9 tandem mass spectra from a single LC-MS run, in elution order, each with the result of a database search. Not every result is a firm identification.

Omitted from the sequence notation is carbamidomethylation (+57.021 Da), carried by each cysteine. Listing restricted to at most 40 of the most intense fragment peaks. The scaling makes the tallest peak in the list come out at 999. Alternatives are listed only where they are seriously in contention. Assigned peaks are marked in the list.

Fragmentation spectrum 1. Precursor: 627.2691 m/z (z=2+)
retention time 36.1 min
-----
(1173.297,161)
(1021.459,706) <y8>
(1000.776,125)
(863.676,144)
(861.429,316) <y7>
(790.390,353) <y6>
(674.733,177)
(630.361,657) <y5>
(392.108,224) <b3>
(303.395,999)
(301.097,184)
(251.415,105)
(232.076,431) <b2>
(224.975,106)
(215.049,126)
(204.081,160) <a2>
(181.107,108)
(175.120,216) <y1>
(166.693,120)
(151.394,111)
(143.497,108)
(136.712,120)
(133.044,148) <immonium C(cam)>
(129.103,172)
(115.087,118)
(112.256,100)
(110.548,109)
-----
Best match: ACCACPETKR as its M+1 isotope
Confidence in the match: 99%
PTMs: only the fixed ones
Elemental formula: C47H81N17O17S3
Matched intensity: 50%
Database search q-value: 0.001
Order taken from the database: A1-C2, P6-K9

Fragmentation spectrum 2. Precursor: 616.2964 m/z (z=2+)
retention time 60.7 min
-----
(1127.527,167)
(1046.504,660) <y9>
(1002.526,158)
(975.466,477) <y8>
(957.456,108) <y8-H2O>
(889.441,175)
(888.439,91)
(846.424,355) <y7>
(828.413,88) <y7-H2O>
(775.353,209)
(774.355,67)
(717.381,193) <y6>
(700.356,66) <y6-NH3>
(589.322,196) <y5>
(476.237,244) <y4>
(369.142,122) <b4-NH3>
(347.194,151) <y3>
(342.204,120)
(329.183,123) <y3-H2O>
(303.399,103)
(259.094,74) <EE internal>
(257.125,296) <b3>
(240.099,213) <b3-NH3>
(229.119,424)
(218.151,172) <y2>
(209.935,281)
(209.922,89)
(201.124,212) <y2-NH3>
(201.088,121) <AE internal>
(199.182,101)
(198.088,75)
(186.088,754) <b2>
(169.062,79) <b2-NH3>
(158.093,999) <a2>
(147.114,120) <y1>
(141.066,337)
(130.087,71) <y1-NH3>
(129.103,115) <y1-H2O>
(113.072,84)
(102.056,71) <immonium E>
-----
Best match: NAAEEQLEEAK
Confidence in the match: 99%
PTMs: none
Elemental formula: C50H82N14O22
Matched intensity: 71%
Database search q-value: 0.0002
Order taken from the database: N1-A2

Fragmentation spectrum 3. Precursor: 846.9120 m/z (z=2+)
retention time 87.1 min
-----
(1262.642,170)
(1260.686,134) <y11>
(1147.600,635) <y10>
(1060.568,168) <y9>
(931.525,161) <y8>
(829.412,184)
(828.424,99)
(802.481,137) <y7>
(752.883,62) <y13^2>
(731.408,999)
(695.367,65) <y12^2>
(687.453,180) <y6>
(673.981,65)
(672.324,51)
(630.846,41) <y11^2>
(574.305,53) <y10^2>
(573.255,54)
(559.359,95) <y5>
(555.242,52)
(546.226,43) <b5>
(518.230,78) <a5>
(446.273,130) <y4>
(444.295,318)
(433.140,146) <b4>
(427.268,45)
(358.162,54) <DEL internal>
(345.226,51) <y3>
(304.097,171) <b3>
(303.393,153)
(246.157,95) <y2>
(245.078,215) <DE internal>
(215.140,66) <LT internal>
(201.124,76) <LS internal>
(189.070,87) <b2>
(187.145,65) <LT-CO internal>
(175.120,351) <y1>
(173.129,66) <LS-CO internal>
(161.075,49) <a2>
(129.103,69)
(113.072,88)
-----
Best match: GMDELSEEDKLTVAR
Confidence in the match: 99%
PTMs: none
Elemental formula: C69H117N19O28S
Matched intensity: 60%
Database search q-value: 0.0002
Order taken from the database: G1-M2

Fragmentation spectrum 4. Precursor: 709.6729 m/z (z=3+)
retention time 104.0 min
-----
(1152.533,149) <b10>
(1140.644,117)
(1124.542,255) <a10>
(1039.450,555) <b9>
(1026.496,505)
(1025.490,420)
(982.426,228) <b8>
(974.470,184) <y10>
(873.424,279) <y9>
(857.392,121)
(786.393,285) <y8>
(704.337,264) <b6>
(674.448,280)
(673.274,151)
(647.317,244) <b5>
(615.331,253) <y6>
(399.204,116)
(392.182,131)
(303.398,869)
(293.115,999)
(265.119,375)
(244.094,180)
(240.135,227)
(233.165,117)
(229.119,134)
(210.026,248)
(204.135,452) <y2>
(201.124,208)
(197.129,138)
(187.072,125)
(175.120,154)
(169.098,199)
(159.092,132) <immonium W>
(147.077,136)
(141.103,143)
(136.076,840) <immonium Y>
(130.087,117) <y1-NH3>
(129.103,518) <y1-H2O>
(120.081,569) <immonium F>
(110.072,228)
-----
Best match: REVFDGYDGLTSGNGPAWGK as its M+1 isotope
Confidence in the match: 90%
PTMs: none
Elemental formula: C94H136N26O31
Matched intensity: 46%
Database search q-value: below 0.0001
Order taken from the database: R1-D5, Y7-D8, G13-N14, G15-W18, G19-K20

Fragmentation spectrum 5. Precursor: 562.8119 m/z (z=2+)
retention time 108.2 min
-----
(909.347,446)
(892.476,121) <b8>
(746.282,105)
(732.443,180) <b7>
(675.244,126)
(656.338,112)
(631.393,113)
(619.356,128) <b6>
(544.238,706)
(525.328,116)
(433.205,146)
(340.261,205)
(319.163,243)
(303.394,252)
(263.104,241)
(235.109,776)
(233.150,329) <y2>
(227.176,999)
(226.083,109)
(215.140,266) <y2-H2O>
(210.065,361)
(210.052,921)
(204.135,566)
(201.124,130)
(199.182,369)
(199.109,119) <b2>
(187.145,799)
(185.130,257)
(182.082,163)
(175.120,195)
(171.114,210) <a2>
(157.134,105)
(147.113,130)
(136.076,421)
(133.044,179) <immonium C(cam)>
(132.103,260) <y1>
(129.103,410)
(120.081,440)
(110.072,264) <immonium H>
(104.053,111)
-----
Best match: TPILHGLCTL
Confidence in the match: 85%
PTMs: only the fixed ones
Elemental formula: C50H85N13O14S
Matched intensity: 17%
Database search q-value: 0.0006
Order taken from the database: T1-P2, I3-G6

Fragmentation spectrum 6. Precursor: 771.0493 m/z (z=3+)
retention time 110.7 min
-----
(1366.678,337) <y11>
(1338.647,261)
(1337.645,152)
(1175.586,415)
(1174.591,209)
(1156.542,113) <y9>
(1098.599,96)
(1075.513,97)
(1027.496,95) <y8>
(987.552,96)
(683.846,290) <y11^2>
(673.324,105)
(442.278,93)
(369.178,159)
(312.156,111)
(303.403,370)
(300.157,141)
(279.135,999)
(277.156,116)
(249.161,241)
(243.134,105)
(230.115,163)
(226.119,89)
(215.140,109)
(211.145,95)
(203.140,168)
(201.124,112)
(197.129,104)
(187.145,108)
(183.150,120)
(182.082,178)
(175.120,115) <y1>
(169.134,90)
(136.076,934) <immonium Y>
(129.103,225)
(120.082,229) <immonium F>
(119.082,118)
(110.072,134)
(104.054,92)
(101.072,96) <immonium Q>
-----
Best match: ESTQDGITLPLEEYNGNKFR
Confidence in the match: 60%

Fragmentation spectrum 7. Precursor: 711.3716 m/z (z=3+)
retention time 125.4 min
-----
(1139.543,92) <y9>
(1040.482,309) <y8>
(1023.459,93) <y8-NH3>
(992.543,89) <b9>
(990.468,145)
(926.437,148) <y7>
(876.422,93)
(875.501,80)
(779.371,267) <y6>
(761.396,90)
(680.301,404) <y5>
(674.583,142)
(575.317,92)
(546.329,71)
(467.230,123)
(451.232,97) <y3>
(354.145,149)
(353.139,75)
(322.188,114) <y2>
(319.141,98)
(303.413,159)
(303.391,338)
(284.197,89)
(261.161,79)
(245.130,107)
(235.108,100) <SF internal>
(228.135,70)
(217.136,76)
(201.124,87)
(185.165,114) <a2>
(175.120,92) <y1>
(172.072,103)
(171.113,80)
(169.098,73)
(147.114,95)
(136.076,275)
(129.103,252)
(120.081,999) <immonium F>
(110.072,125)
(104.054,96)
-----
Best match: VLKTTQSSFVNFVNDEFR as its M+1 isotope
Confidence in the match: 90%
PTMs: none
Elemental formula: C96H147N25O30
Matched intensity: 47%
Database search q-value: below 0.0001
Order taken from the database: V1-F9, N14-D15

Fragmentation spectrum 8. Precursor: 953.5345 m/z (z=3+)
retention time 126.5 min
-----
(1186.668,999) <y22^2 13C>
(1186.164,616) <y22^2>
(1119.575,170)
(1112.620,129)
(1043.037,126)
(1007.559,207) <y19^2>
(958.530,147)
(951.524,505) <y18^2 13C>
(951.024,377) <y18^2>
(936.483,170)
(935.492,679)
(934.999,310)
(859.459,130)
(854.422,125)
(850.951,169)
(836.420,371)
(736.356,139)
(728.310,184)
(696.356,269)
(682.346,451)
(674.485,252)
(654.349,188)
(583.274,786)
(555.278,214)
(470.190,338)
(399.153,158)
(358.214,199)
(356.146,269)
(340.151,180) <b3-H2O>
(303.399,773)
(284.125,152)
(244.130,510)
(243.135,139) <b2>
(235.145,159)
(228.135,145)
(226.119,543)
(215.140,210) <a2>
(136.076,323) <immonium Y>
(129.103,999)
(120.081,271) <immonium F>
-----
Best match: ELDKPFLLPVENVYSIPGRGTVVTGR as its M+2 isotope
Confidence in the match: 60%

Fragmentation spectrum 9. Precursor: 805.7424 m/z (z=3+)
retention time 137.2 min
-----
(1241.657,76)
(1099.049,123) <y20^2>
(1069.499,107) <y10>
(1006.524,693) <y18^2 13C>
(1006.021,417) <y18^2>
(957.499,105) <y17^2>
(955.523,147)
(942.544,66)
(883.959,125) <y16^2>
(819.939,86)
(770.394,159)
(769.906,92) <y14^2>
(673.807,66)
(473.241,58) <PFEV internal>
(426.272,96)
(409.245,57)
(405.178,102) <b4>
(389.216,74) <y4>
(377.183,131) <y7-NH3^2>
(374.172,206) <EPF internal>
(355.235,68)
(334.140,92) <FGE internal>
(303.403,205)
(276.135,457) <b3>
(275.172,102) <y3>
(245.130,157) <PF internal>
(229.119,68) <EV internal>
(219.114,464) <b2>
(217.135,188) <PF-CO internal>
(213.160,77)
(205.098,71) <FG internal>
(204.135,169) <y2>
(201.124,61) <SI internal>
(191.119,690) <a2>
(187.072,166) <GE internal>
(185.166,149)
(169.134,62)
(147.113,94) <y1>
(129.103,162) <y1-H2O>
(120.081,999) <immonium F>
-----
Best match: AFGEPFEVSILRPSDFSFNAGK
Confidence in the match: 99%
PTMs: none
Elemental formula: C112H163N27O33
Matched intensity: 82%
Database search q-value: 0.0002
Order taken from the database: A1-F2, E7-V8, S9-R12, P13-F18

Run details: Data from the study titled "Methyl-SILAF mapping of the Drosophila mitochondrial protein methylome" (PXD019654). organism=Drosophila melanogaster. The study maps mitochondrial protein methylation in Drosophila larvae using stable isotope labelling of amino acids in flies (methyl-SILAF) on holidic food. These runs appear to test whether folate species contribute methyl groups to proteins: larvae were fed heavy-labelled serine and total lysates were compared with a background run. The protease used was trypsin. Which fragmentation method? HCD.